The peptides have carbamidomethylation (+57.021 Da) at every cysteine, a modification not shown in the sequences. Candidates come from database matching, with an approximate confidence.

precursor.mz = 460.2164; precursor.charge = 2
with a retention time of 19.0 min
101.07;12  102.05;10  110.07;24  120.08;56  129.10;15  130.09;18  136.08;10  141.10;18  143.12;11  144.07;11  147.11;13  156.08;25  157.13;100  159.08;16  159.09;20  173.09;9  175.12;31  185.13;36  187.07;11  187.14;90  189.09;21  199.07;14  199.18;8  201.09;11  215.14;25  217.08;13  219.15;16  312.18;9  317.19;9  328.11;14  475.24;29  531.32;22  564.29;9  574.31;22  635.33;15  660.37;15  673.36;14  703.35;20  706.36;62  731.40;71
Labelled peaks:
175.12: y1 +R
312.18: y2 +H
475.24: y3 +Y
574.31: y4 +V
703.35: y5 +E
217.08: b2 +DT
199.07: b2-H2O
328.11: b3-H2O
189.09: a2
102.05: imm(E)
110.07: imm(H)
136.08: imm(Y)
Suggested sequence: DTEVYHR (confidence 0.99)
PTMs: none
Share of listed intensity explained: 23%
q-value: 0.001
Termini: one end was not made by the enzyme
Residues the ladder does not order: D1-T2

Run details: The sample is from Escherichia coli. The sample: material: cells; medium: M9 minimal medium with glucose; extract: TCA-acetone protein extract, FASP tryptic digest; treatment: 13C-glucose labelling; dose: 5% 13C atom abundance. Digested with trypsin. Spectra were recorded on Orbitrap Fusion using HCD fragmentation.